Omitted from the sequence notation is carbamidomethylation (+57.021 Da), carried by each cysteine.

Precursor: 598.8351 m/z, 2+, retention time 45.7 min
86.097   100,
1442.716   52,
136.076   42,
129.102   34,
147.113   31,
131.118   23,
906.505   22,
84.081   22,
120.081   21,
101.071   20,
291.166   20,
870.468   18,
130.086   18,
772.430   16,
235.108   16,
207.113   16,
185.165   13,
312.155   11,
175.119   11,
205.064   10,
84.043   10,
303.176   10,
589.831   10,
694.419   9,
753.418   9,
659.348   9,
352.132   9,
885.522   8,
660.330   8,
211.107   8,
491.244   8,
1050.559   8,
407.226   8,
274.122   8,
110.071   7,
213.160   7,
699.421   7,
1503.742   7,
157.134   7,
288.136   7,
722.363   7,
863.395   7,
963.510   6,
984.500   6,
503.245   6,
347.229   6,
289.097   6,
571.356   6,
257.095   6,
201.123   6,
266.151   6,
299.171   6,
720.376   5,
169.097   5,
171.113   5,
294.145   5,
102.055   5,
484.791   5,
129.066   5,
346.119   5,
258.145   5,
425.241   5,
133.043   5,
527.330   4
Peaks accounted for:
84.043 Imm-E-H2O
86.097 Imm-L/I
101.071 Imm-Q
102.055 Imm-E
175.119 y1
185.165 a2
213.160 b2
303.176 y2
407.226 b4-NH3
589.831 p-H2O^2
660.330 y5
870.468 y7
984.500 y8
Best candidate: VLNPLLEDQR
How sure: almost certain
Mods: none
Elemental formula: C52H89N15O17
Calculated mass: 1195.6561 Da
Mass error: -0.4 ppm
Backbone bonds with an ion: 5 of 9
From protein: histone acetyltransferase (SMACR_05078, A0A8S8ZYW6)
Location: 234-243
Species: Sordaria macrospora
Observed mass: 1195.656 Da
Order not fixed by the main ion series: V1-L2, P4-L5, L6-D8

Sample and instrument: The sample derives from Sordaria macrospora. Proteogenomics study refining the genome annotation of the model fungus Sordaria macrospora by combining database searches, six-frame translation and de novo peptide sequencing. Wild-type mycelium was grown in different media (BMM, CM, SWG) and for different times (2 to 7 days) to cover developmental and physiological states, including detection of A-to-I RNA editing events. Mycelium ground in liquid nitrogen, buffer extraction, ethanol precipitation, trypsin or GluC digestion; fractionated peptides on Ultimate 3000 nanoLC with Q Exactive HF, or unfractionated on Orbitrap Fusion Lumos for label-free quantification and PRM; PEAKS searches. Conditions of this sample: strain: R19027 (wild type); genotype: wild type; genome: PRJNA391581; material: mycelium; time: 7 days; medium: BMM liquid medium; method: trypsin digestion, pH 8. Digestion: trypsin.